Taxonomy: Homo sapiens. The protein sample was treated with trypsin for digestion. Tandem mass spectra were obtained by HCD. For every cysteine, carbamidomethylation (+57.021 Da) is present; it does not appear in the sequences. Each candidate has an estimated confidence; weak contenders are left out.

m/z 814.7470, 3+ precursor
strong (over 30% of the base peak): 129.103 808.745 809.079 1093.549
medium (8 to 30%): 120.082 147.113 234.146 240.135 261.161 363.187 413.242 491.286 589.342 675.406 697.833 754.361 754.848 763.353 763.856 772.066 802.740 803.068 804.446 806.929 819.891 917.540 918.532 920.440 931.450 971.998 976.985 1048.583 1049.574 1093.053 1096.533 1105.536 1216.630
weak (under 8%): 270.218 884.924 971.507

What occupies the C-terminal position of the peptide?
Lysine, i.e. K.

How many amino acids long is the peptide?
Number of residues: 21.

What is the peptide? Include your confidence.
EKNESNKSSFDKMIEAIKESK
Confidence: 99%

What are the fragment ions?
120.082 = imm F | 129.103 = y1-H2O | 147.113 = y1 | 234.146 = y2 | 240.135 = b2-H2O | 363.187 = y3 | 491.286 = y4 | 675.406 = y6 | 697.833 = b12^2 | 754.361 = b13-H2O^2 | 754.848 = b13-NH3^2 | 763.353 = b13^2 | 763.856 = b13^2 13C | 804.446 = y7 | 806.929 = y14^2 | 808.745 = precursor-H2O^3 | 809.079 = precursor-NH3^3 | 819.891 = b14^2 | 917.540 = y8 | 971.507 = y17^2 | 1048.583 = y9 | 1093.053 = y19^2 | 1093.549 = y19^2 13C | 1096.533 = b19-NH3^2

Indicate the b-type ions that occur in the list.
b12, b13 and b14.

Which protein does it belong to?
FACT complex subunit SPT16 (SUPT16H, Q9Y5B9), residues 109 to 129.

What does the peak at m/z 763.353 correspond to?
The identity of the m/z 763.353 peak is b13^2: the first 13 residues (EKNESNKSSFDKM), charge 2+.

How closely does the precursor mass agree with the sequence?
The expected m/z is 814.7442, making the error +3.4 ppm.